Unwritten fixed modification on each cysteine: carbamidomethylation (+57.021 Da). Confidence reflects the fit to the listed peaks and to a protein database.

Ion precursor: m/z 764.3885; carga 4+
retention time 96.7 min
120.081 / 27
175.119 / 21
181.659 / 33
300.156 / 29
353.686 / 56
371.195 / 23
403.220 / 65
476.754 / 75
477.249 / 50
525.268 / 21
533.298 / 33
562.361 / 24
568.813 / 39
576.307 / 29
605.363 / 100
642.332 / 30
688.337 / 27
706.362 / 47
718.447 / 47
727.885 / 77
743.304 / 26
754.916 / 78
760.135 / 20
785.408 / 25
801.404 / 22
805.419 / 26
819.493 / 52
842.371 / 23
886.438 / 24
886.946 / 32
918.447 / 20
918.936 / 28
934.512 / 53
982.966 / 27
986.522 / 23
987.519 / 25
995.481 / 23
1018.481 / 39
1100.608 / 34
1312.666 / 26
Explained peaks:
Imm-F	120.081
y1	175.119
b6(2+)	353.686
b7(2+)	403.220
b8(2+)	476.754
y5	477.249
b9(2+)	533.298
b10(2+)	568.813
y6	576.307
b11(2+)	642.332
b6	706.362
y14(2+)	727.885
p-NH3(4+)	760.135
y15(2+)	785.408
y17(2+)	886.438
y17(2+) iso1	886.946
y19(2+)	995.481
Ranking:
  RPSLDHVFLAM[Oxidation]TTDPTESLTHLVSGSAR - 0.90
Modifications: oxidation on M11 | Theoretical neutral mass: 3053.5240 Da | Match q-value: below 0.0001 | Species: Mycobacterium tuberculosis

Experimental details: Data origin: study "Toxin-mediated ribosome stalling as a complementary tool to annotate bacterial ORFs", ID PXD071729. Species: Mycobacterium tuberculosis H37Rv. Peptides were produced with trypsin as the protease. The instrument used was Orbitrap Eclipse.